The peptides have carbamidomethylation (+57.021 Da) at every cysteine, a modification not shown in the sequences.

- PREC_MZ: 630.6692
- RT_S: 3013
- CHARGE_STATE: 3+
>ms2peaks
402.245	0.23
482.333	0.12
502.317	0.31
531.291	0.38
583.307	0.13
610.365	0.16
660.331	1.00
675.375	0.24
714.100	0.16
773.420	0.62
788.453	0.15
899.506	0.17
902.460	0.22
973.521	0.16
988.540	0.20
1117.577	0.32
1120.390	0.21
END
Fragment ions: 402.245 is y3; 531.291 is y4; 660.331 is y5; 675.375 is b5; 773.420 is y6; 788.453 is b6; 902.460 is y7; 988.540 is b8; 1117.577 is b9
Match: [Formyl]-KYIELLEAEIEELNR - 0.55
Measured neutral mass: 1888.986 Da

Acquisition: Biological source: Arabidopsis thaliana. Experimental condition: material: rosette leaf, StrepTactin affinity eluate. For digestion, trypsin was used. Acquisition instrument: Q Exactive.